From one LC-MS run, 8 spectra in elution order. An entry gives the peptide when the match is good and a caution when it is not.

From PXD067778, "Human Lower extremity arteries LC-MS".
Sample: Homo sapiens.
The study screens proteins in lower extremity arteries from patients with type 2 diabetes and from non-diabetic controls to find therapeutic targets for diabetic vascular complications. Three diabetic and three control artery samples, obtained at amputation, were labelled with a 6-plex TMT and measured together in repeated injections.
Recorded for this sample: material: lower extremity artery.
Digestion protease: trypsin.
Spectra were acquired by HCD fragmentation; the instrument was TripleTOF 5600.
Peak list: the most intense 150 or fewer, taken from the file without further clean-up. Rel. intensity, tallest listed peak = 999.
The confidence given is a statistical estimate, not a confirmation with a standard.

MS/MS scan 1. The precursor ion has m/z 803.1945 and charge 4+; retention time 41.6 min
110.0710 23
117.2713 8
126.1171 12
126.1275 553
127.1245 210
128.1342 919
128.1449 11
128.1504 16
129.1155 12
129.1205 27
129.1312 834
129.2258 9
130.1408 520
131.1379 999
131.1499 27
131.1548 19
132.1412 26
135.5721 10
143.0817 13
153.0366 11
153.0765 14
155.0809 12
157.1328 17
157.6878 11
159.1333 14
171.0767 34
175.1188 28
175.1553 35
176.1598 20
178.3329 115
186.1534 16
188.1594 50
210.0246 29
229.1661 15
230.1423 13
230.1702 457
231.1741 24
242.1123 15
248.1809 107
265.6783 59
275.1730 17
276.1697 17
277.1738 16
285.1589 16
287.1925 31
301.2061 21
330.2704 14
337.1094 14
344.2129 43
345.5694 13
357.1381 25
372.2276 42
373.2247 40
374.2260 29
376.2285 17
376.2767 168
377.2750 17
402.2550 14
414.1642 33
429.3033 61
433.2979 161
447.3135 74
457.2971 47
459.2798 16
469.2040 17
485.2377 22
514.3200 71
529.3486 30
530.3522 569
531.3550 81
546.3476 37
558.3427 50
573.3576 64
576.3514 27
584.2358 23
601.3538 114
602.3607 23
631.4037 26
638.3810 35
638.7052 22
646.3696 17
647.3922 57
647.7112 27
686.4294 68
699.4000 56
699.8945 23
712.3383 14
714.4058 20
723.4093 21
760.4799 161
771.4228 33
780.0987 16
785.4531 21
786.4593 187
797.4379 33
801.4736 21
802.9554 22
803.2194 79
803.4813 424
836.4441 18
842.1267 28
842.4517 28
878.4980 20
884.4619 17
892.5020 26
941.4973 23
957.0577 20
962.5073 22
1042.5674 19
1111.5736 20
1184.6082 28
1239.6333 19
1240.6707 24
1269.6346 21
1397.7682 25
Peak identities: y1 376.2767 | y2 433.2979 | y3 530.3522 | y3++ 265.6783 | y5 686.4294 | y6 801.4736 | y9 1042.5674 | b1 287.1925 | b2 344.2129 | b3 457.2971 | b4 514.3200 | b5 601.3538 | b6 714.4058 | b7 771.4228 | b11 1397.7682 | b11++ 699.4000 | b14+++ 647.7112 | b17+++ 723.4093 | b19+++ 780.0987 | b21+++ 842.1267 | a3 429.3033 | a5 573.3576 | internal P[Oxidation]GA 242.1123 | internal P[Oxidation]GADG 414.1642 | internal P[Oxidation]GGP[Oxidation]GA 469.2040 | internal P[Oxidation]GPK[TMT6plex]GD 797.4379 | tag ion 230.1702 | reporter ion 126.1171 | reporter ion 126.1275 | reporter ion 127.1245 | reporter ion 128.1342 | reporter ion 129.1312 | reporter ion 130.1408 | reporter ion 131.1379 | reporter ion 131.1499 | reporter ion iso1 132.1412 | tag ion iso1 231.1741 | y3 iso1 531.3550 | b5 iso1 602.3607
Candidate peptides: {"[TMT6plex]-GGLGSP[Oxidation]GPK[TMT6plex]GDK[TMT6plex]GEP[Oxidation]GGP[Oxidation]GADGVPGK[TMT6plex]": "75%"}
Observed mass: 3208.749 Da

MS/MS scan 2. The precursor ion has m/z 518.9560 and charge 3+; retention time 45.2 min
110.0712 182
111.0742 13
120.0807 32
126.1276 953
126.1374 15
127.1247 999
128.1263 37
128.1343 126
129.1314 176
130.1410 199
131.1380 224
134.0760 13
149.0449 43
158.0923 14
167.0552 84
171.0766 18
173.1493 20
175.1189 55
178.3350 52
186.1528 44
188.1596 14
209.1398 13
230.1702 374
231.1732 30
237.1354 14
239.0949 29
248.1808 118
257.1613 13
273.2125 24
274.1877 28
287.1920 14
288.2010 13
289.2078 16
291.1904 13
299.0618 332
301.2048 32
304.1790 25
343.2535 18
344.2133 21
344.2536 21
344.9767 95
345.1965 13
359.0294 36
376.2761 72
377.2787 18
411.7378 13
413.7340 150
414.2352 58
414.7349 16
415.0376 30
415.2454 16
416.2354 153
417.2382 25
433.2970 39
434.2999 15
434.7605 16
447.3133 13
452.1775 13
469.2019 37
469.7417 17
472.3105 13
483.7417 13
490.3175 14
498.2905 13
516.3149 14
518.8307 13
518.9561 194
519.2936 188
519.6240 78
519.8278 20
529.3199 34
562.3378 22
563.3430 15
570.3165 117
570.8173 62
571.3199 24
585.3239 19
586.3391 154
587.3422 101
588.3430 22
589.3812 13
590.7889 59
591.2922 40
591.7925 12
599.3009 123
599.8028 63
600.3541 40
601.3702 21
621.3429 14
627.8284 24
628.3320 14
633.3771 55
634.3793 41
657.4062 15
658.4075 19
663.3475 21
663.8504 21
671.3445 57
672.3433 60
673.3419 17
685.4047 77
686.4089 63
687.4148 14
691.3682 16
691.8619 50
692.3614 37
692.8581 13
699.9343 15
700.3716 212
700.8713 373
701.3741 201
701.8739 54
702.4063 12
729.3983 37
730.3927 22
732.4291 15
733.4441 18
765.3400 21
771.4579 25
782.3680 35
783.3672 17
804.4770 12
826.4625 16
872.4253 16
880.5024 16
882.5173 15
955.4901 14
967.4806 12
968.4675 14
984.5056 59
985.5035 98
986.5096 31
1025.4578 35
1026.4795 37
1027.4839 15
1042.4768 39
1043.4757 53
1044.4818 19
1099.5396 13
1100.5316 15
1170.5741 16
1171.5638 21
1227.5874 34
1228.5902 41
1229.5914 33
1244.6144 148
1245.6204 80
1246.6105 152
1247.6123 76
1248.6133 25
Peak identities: no ion series assigned
Candidate peptides: no confident match
Observed mass: 1553.846 Da

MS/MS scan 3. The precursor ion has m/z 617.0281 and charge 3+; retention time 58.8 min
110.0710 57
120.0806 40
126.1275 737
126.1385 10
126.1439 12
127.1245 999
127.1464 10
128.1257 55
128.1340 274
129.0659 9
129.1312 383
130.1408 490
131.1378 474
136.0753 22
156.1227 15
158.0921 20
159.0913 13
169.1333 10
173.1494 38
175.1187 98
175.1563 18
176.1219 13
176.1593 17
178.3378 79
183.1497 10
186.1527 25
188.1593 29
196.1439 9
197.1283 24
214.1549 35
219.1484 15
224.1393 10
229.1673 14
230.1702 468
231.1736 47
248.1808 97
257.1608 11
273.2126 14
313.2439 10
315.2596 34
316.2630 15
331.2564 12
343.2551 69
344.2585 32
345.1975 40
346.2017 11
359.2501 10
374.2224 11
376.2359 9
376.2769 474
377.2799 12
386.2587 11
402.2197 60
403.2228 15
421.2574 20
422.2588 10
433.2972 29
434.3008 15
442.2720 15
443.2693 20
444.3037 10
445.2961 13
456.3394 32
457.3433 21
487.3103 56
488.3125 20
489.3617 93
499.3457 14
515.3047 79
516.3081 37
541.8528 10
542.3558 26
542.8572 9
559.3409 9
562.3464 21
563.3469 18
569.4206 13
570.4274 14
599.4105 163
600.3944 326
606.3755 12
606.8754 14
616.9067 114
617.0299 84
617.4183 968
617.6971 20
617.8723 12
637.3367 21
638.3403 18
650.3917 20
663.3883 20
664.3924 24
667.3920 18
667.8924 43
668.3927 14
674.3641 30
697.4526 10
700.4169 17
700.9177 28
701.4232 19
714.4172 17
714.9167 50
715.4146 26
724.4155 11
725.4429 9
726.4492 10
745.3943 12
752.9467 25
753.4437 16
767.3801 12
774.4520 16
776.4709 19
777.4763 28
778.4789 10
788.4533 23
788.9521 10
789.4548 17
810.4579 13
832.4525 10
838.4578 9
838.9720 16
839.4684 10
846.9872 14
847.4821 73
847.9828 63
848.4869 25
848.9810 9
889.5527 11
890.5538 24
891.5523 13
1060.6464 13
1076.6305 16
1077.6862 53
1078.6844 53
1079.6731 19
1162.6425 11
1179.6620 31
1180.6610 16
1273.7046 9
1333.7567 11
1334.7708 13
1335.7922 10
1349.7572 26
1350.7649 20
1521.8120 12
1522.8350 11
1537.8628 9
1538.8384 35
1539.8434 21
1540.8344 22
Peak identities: y1 175.1187 | y3 421.2574 | y5 637.3367 | y9 1333.7567 | y9++ 667.3920 | b1 345.1975 | b2 402.2197 | b3 515.3047 | b5 725.4429 | b6++ 541.8528 | b7++ 606.3755 | b9++ 714.4172 | y1-NH3 158.0921 | y2-NH3 257.1608 | y10-H2O++ 714.9167 | a2 374.2224 | a3 487.3103 | imm(F) 120.0806 | tag ion 230.1702 | reporter ion 126.1275 | reporter ion 127.1245 | reporter ion 128.1257 | reporter ion 128.1340 | reporter ion 129.1312 | reporter ion 130.1408 | reporter ion 131.1378 | y1 iso1 176.1219 | tag ion iso1 231.1736 | b1 iso1 346.2017 | b2 iso1 403.2228 | y3 iso1 422.2588 | a3 iso1 488.3125 | b3 iso1 516.3081 | b6++ iso1 542.3558 | b6++ iso2 542.8572 | b7++ iso1 606.8754 | y5 iso1 638.3403 | y9++ iso1 667.8924 | y9++ iso2 668.3927 | y10-H2O++ iso1 715.4146 | b5 iso1 726.4492 | y9 iso1 1334.7708
Candidate peptides: {"[TMT6plex]-DGLPLK[TMT6plex]ESEFVR via the M+1 peak": "99%"}
PTMs: a TMT 6/10/11-plex tag on the N-terminus and a TMT 6/10/11-plex tag on K6
Explained intensity: 52%
Observed mass: 1848.062 Da (M+1 peak)

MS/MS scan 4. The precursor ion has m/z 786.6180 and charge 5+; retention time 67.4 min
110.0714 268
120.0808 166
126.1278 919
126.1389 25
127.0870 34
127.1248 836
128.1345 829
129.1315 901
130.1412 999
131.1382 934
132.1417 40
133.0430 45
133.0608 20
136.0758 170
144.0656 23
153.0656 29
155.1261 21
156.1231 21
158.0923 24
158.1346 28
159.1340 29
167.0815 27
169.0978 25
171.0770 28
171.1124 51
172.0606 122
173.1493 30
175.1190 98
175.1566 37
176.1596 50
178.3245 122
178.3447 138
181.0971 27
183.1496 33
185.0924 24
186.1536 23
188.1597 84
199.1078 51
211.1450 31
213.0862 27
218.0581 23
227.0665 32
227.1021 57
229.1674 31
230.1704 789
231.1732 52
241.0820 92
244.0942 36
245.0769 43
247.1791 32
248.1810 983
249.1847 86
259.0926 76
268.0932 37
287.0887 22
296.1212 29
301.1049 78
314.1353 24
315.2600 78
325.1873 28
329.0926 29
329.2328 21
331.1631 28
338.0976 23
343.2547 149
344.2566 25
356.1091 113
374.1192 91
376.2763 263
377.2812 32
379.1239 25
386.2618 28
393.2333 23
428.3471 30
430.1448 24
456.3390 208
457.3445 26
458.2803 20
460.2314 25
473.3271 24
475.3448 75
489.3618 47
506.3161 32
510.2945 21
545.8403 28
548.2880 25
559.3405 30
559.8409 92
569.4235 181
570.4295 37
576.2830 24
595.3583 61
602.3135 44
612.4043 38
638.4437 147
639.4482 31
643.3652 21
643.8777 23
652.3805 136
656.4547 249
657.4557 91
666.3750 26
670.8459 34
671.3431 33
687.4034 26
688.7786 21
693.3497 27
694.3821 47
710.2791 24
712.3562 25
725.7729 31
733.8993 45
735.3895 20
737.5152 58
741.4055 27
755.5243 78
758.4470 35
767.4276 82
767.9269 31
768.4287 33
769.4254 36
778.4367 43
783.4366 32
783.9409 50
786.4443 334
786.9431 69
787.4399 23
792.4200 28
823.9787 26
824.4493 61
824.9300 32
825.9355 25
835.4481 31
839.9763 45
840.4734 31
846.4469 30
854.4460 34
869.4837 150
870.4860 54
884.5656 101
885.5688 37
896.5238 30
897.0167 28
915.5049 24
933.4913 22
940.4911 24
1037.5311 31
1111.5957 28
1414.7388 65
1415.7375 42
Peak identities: y1 376.2763 | y2 475.3448 | y3 612.4043 | y5 869.4837 | y8++ 767.4276 | b1 343.2547 | b2 456.3390 | b3 569.4235 | b4 656.4547 | b5 755.5243 | b6 884.5656 | b4-H2O 638.4437 | b5-H2O 737.5152 | a1 315.2600 | a2 428.3471 | internal PTD 314.1353 | internal PLN 325.1873 | imm(H) 110.0714 | imm(F) 120.0808 | imm(C(cam)) 133.0430 | imm(Y) 136.0758 | tag ion 230.1704 | reporter ion 126.1278 | reporter ion 127.1248 | reporter ion 128.1345 | reporter ion 129.1315 | reporter ion 130.1412 | reporter ion 131.1382 | reporter ion iso1 132.1417 | tag ion iso1 231.1732 | b1 iso1 344.2566 | y1 iso1 377.2812 | b2 iso1 457.3445 | b3 iso1 570.4295 | b4-H2O iso1 639.4482 | b4 iso1 657.4557 | y8++ iso1 767.9269 | y8++ iso2 768.4287 | y5 iso1 870.4860 | b6 iso1 885.5688
Candidate peptides: {"[TMT6plex]-ILLSVEPTDQGC[Carbamidomethyl]YPLNN[Deamidated]HLFC[Carbamidomethyl]K[TMT6plex]PC[Carbamidomethyl]HVK[TMT6plex] via the M+1 peak": "30%", "[TMT6plex]-ILLSVEPTDQGC[Carbamidomethyl]YPLN[Deamidated]NHLFC[Carbamidomethyl]K[TMT6plex]PC[Carbamidomethyl]HVK[TMT6plex] via the M+1 peak": "30%", "[TMT6plex]-ILLSVEPTDQ[Deamidated]GC[Carbamidomethyl]YPLNNHLFC[Carbamidomethyl]K[TMT6plex]PC[Carbamidomethyl]HVK[TMT6plex] via the M+1 peak": "15%", "[TMT6plex]-ILLSVEPTDQGC[Carbamidomethyl]YPLNNHLFC[Carbamidomethyl]K[TMT6plex]PC[Carbamidomethyl]HVK[TMT6plex] via the M+2 peak": "10%"}
Either deamidation, or the instrument picked a heavier isotope.
Observed mass: 3928.054 Da (M+1 peak)

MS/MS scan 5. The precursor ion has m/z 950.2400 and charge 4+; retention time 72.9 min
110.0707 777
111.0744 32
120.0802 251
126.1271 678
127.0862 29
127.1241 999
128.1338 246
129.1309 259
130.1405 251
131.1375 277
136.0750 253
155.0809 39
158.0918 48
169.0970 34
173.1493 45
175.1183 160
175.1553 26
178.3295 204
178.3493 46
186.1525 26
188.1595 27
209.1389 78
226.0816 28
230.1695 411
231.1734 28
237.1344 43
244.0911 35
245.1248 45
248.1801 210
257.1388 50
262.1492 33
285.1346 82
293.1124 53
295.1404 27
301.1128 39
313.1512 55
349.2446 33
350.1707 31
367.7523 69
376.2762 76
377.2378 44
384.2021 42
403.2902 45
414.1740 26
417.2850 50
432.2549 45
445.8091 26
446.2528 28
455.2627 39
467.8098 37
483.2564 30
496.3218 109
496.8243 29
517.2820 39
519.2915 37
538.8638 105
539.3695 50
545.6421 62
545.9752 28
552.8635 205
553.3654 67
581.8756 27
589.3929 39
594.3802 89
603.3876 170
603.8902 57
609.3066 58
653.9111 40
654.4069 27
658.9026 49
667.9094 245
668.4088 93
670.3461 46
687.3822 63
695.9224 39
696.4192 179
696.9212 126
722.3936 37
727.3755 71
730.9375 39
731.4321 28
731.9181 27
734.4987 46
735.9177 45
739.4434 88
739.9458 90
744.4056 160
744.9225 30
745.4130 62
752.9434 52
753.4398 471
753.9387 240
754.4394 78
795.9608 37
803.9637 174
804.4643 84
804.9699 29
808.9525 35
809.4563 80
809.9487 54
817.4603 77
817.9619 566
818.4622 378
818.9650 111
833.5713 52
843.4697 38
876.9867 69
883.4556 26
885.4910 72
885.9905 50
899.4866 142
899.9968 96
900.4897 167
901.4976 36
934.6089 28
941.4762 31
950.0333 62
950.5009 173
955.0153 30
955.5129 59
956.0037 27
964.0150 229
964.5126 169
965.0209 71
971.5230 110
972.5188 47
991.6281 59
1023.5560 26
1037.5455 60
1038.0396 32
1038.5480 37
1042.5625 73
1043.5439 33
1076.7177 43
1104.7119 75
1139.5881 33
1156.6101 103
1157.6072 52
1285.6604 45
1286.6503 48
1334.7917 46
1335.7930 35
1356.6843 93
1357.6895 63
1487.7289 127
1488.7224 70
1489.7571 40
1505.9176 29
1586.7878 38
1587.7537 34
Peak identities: y1 175.1183 | y2 262.1492 | y4 432.2549 | y5 519.2915 | y7 687.3822 | y8 744.4056 | y9 843.4697 | y10 900.4897 | y11 971.5230 | y12 1042.5625 | y13 1156.6101 | y14 1285.6604 | y15 1356.6843 | y16 1487.7289 | y17 1586.7878 | b1 377.2378 | b2 734.4987 | b2++ 367.7523 | b3 833.5713 | b3++ 417.2850 | b4 934.6089 | b4++ 467.8098 | b5 991.6281 | b5++ 496.3218 | b6 1104.7119 | b6++ 552.8635 | b7++ 603.3876 | b8 1334.7917 | b8++ 667.9094 | b9++ 696.4192 | b10++ 753.4398 | b11++ 817.9619 | b12++ 899.4866 | b13++ 964.0150 | b14++ 1037.5455 | y1-NH3 158.0918 | y2-NH3 245.1248 | y7-NH3 670.3461 | y8-NH3 727.3755 | y10-NH3 883.4556 | y13-NH3 1139.5881 | b7-H2O++ 594.3802 | b8-H2O++ 658.9026 | b10-NH3++ 744.9225 | b11-H2O++ 808.9525 | b11-NH3++ 809.4563 | b13-H2O++ 955.0153 | b13-NH3++ 955.5129 | a1 349.2446 | a6 1076.7177 | internal GP-CO 127.0862 | internal GP 155.0809 | internal PA 169.0970 | internal HV-CO 209.1389 | internal NE-H2O 226.0816 | internal HV 237.1344 | internal NE 244.0911 | internal FH-CO 257.1388 | internal FH 285.1346 | internal EY 293.1124 | internal EGN 301.1128 | internal GPAS 313.1512 | internal FHV 384.2021 | internal EFH 414.1740 | imm(H) 110.0707 | imm(F) 120.0802 | imm(Y) 136.0750 | tag ion 230.1695 | reporter ion 126.1271 | reporter ion 127.1241 | reporter ion 128.1338 | reporter ion 129.1309 | reporter ion 130.1405 | reporter ion 131.1375 | imm(H) iso1 111.0744 | tag ion iso1 231.1734 | b5++ iso1 496.8243 | b6++ iso1 553.3654 | b7++ iso1 603.8902 | b8++ iso1 668.4088 | b9++ iso1 696.9212 | y8 iso1 745.4130 | b10++ iso1 753.9387 | b10++ iso2 754.4394 | b11++ iso1 818.4622 | b11++ iso2 818.9650 | y10 iso1 901.4976 | b13++ iso1 964.5126 | b13++ iso2 965.0209 | y11 iso1 972.5188 | b14++ iso1 1038.0396 | b14++ iso2 1038.5480 | y13 iso1 1157.6072 | b8 iso1 1335.7930 | y15 iso1 1357.6895 | y16 iso1 1488.7224
Candidate peptides: {"[TMT6plex]-FK[TMT6plex]VTGLTEGNEYEFHVMAENAAGVGPASGISR via the M+1 peak": "99%"}
PTMs: a TMT 6/10/11-plex tag on the N-terminus and a TMT 6/10/11-plex tag on K2
Explained intensity: 79%
Observed mass: 3796.931 Da (M+1 peak)

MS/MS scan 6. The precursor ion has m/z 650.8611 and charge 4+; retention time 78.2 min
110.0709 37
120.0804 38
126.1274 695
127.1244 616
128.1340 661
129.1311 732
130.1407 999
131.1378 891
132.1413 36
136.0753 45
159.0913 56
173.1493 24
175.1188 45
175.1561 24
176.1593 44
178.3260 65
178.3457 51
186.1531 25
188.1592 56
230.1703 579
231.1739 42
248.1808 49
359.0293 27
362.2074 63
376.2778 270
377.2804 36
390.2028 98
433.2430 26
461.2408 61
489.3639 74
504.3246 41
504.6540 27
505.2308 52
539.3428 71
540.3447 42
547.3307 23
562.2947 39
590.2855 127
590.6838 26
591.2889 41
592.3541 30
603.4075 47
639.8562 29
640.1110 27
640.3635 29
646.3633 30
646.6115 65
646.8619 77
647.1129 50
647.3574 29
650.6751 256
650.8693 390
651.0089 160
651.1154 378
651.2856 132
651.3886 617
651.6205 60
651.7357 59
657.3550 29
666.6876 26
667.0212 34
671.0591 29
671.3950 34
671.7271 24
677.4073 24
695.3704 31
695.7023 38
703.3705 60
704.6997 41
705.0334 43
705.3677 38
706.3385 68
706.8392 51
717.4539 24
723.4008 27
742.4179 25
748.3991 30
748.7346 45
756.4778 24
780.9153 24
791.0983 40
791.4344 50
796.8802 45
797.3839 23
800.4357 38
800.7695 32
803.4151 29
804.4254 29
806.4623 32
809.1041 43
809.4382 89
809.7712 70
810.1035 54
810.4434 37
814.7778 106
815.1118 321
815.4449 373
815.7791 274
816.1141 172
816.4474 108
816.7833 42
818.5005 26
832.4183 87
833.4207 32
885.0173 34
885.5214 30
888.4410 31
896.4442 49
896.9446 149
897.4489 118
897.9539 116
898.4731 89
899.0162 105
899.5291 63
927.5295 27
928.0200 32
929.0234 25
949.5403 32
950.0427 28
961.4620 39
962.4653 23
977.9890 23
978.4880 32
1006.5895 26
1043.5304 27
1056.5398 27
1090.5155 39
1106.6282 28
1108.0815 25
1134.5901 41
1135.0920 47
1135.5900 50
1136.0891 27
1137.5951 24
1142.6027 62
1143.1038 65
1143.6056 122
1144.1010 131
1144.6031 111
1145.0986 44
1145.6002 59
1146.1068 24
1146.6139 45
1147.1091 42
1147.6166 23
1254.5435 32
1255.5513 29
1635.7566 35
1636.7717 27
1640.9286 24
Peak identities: no ion series assigned
Candidate peptides: no reliable match
Observed mass: 2599.415 Da

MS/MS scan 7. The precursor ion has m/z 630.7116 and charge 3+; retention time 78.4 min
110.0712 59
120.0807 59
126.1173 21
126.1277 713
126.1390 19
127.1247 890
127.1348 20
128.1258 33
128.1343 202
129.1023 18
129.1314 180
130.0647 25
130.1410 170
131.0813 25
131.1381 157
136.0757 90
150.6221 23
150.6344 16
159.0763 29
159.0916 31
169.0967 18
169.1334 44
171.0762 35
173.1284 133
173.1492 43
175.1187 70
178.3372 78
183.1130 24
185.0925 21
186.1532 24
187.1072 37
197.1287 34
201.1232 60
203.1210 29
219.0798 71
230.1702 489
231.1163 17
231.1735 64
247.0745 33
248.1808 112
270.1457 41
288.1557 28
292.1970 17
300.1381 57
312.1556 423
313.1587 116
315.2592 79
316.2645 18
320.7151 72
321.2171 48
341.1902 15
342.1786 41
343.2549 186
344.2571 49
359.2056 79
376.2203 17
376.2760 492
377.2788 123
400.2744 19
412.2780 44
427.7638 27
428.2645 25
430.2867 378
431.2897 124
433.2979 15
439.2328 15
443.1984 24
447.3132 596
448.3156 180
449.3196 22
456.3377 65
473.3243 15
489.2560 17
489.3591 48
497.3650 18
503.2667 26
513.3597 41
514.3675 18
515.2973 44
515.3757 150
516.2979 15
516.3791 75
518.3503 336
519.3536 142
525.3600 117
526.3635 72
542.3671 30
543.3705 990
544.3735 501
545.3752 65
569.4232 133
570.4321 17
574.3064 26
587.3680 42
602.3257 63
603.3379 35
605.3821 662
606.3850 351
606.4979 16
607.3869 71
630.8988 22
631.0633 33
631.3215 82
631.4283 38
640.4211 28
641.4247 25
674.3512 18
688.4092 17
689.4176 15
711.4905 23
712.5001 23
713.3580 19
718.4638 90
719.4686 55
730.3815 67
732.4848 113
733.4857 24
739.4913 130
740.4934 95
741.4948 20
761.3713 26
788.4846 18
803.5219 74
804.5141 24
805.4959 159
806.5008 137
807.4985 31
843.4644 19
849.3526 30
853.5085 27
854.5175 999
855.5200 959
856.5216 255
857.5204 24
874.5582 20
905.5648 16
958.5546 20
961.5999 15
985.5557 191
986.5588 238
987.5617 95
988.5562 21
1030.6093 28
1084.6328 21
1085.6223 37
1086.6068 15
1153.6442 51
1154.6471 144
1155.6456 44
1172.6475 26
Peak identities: y1 376.2760 | y2 447.3132 | y3 518.3503 | y4 605.3821 | y5 718.4638 | y6 805.4959 | y13+++ 516.2979 | b1 343.2549 | b2 430.2867 | b3 543.3705 | b4 640.4211 | b5 739.4913 | b6 854.5175 | b7 985.5557 | b8 1084.6328 | y4-H2O 587.3680 | b2-H2O 412.2780 | b3-H2O 525.3600 | b9-H2O 1153.6442 | a1 315.2592 | a3 515.3757 | internal SA-CO 131.0813 | internal SA 159.0763 | internal VS-H2O 169.0967 | internal PV-CO 169.1334 | internal SI-CO 173.1284 | internal SI-H2O 183.1130 | internal VS 187.1072 | internal PV 197.1287 | internal SI 201.1232 | internal MV-CO 203.1210 | internal DM-CO 219.0798 | internal MV 231.1163 | internal DM 247.0745 | internal SIS-H2O 270.1457 | internal SIS 288.1557 | internal PVD 312.1556 | internal PVDM 443.1984 | tag ion 230.1702 | reporter ion 126.1173 | reporter ion 126.1277 | reporter ion 127.1247 | reporter ion 127.1348 | reporter ion 128.1258 | reporter ion 128.1343 | reporter ion 129.1314 | reporter ion 130.1410 | reporter ion 131.1381 | tag ion iso1 231.1735 | internal PVD iso1 313.1587 | a1 iso1 316.2645 | b1 iso1 344.2571 | y1 iso1 377.2788 | b2 iso1 431.2897 | y2 iso1 448.3156 | y2 iso2 449.3196 | a3 iso1 516.3791 | y3 iso1 519.3536 | b3-H2O iso1 526.3635 | b3 iso1 544.3735 | b3 iso2 545.3752 | y4 iso1 606.3850 | y4 iso2 607.3869 | b4 iso1 641.4247 | y5 iso1 719.4686 | b5 iso1 740.4934 | b5 iso2 741.4948 | y6 iso1 806.5008 | y6 iso2 807.4985 | b6 iso1 855.5200 | b6 iso2 856.5216 | b6 iso3 857.5204 | b7 iso1 986.5588 | b7 iso2 987.5617 | b9-H2O iso1 1154.6471 | b9-H2O iso2 1155.6456
Candidate peptides: {"[TMT6plex]-ISIPVDMVSISAAK[TMT6plex] via the M+1 peak": "99%"}
PTMs: a TMT 6/10/11-plex tag on the N-terminus and a TMT 6/10/11-plex tag on K14
Explained intensity: 84%
Observed mass: 1889.113 Da (M+1 peak)

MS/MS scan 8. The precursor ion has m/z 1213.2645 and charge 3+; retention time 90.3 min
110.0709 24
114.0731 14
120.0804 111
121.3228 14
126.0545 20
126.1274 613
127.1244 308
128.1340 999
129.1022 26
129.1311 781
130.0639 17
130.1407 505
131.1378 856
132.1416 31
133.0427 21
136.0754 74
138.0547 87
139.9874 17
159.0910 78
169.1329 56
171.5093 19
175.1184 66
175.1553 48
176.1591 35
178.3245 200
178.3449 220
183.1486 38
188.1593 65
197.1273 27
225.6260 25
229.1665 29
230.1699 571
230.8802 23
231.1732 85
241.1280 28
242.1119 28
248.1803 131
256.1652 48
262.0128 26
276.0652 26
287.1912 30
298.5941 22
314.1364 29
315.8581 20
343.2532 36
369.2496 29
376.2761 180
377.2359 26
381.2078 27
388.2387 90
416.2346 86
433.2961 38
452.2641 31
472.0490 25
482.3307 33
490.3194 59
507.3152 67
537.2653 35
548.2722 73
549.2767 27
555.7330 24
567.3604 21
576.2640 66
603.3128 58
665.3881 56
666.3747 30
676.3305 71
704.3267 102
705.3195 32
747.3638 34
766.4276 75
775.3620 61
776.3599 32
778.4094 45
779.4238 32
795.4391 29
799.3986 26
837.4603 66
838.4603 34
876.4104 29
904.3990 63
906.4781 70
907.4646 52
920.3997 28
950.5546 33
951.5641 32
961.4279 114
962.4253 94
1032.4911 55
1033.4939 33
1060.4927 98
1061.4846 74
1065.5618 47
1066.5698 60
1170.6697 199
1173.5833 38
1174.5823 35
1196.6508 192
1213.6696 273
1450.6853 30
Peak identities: y1 376.2761 | y2 507.3152 | y4 665.3881 | y5 766.4276 | y6 837.4603 | y7 950.5546 | b1 287.1912 | b2 416.2346 | b3 576.2640 | b4 704.3267 | b5 775.3620 | b6 904.3990 | b7 961.4279 | b8 1060.4927 | b9 1173.5833 | b11-NH3 1450.6853 | a2 388.2387 | a3 548.2722 | a4 676.3305 | a5 747.3638 | a6 876.4104 | a8 1032.4911 | imm(F) 120.0804 | imm(C(cam)) 133.0427 | imm(W) 159.0910 | tag ion 230.1699 | reporter ion 126.1274 | reporter ion 127.1244 | reporter ion 128.1340 | reporter ion 129.1311 | reporter ion 130.1407 | reporter ion 131.1378 | reporter ion iso1 132.1416 | tag ion iso1 231.1732 | a3 iso1 549.2767 | b5 iso1 776.3599 | y6 iso1 838.4603 | y7 iso1 951.5641 | b7 iso1 962.4253 | a8 iso1 1033.4939 | b9 iso1 1174.5823
Candidate peptides: {"[TMT6plex]-GEC[Carbamidomethyl]QAEGVLFFQGDREWFWDLATGTMK[TMT6plex] via the M+1 peak": "98%"}
PTMs: a TMT 6/10/11-plex tag on the N-terminus, carbamidomethylation on C3 and a TMT 6/10/11-plex tag on K27
Explained intensity: 68%
Observed mass: 3636.772 Da (M+1 peak)